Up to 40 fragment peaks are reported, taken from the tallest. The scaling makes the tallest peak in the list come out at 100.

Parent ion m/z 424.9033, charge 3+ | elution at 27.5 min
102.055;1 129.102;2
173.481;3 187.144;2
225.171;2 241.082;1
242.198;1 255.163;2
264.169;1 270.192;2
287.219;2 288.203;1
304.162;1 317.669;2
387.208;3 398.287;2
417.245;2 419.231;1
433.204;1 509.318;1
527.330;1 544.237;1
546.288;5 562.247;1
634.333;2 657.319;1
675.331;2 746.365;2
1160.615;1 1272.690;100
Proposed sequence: RLKEAEEERL
Conf.: secure
Also possible: none in contention
Chemical formula: C53H93N17O19; Error: +3.7 ppm; Explained intensity: 83%; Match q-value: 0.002; Source protein: Protein Spindly (SPDL1, Q96EA4); Neutral mass: 1271.688 Da
Peak identities:
288.203,y2 +RL
417.245,y3 +E
546.288,y4 +E
675.331,y5 +E
746.365,y6 +A
270.192,b2 +RL
398.287,b3 +K
527.330,b4 +E
264.169,b4++
657.319,y5-H2O
509.318,b4-H2O
255.163,b4-H2O++
242.198,a2
1272.690,parent
102.055,imm. E

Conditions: The sample material stems from Homo sapiens. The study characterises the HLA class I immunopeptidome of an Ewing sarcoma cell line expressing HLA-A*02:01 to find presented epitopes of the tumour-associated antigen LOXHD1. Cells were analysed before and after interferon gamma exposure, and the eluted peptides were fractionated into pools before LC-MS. Data were acquired on peptides that had not been treated with a protease. The peptides were measured on Orbitrap Fusion.